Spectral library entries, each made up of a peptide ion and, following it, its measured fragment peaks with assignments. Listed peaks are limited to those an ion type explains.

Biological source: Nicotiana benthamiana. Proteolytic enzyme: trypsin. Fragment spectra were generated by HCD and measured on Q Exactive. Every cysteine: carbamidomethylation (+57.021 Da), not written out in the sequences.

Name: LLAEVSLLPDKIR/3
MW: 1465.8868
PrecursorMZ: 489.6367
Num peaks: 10
175.118 58 y1
199.180 54 a2
227.174 18 b2
314.693 13 y5++
416.295 28 y3
620.870 14 y11++
628.376 100 y5
741.460 36 y6
854.540 18 y7
941.576 46 y8
P(correct): 99%

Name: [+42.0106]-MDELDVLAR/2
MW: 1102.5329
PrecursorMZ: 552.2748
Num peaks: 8
174.058 45 b1
175.118 40 y1
246.156 16 y2
289.084 33 b2
458.307 45 y4
573.334 100 y5
686.418 50 y6
930.488 38 y8
P(correct): 99%

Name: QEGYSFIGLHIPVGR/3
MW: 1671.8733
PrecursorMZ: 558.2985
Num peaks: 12
175.118 23 y1
241.081 18 b2-NH3
424.759 13 y8++
428.261 100 y4
481.298 20 y9++
541.348 25 y5
552.292 20 precursor-H2O+++
598.351 28 y11++
678.403 23 y6
848.509 34 y8
864.389 12 b8-H2O
977.482 17 b9-H2O
P(correct): 99%

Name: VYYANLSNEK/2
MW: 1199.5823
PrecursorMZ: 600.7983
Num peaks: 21
207.113 8 internal YA-CO
228.134 16 internal NL
235.109 6 internal YA
235.143 94 a2
244.093 5 internal NE
258.144 8 y2-H2O
263.138 37 b2
299.138 10 internal YY-CO
327.132 5 internal YY
349.150 10 internal YAN
390.198 11 y3
426.201 6 b3
477.229 30 y4
590.312 13 y5
687.333 6 y6-NH3
704.356 35 y6
775.394 54 y7
920.445 4 y8-H2O
921.432 7 y8-NH3
938.455 100 y8
1101.517 21 y9
P(correct): 99%